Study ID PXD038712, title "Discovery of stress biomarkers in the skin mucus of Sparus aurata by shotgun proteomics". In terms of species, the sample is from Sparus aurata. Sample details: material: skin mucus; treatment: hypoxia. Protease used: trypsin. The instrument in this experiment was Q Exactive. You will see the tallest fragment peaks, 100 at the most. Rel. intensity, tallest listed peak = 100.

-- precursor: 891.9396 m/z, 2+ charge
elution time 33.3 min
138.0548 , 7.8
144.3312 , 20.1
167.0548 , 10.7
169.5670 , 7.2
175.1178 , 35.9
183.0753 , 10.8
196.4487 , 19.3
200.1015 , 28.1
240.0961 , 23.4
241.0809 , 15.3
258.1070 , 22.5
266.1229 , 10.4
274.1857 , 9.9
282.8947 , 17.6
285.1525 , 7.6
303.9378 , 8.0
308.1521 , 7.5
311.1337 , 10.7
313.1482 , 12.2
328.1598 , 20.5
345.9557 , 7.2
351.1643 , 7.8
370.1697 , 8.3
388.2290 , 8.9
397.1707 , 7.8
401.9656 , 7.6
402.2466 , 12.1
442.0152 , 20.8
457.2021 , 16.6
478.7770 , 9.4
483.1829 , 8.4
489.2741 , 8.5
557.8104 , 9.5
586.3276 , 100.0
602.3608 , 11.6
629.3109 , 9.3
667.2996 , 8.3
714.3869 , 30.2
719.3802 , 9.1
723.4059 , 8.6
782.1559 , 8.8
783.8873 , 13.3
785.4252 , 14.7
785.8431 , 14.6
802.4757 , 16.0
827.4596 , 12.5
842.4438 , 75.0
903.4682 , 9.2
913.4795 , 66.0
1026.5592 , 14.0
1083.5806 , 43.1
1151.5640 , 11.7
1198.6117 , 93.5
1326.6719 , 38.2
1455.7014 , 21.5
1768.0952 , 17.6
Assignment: AQQEQN[+0.9840]GLAGAQPSQVR
Probability correct: 99%
Competing matches: none in contention
PTMs: deamidation on N6
Chemical formula: C72H119N25O28
Calculated monoisotopic mass: 1781.8656 Da
Error: -0.6 ppm
Backbone bonds with an ion: 15 of 16
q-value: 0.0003
Protein match: Ribosome binding protein 1a (RRBP1, A0A671YV38)
Protein positions: 957-973
Organism: Sparus aurata
Assigned peaks: 175.1178 = y1+, 183.0753 = b2-NH3+, 200.1015 = b2+, 240.0961 = internal-QE-H2O, 258.1070 = internal-QE, 274.1857 = y2+, 311.1337 = b3-NH3+, 313.1482 = internal-QPS, 328.1598 = b3+, 402.2466 = y3+, 457.2021 = b4+, 489.2741 = y4+, 586.3276 = y5+, 714.3869 = y6+, 785.4252 = y7+, 842.4438 = y8+, 913.4795 = y9+, 1026.5592 = y10+, 1083.5806 = y11+, 1198.6117 = y12+, 1326.6719 = y13+, 1455.7014 = y14+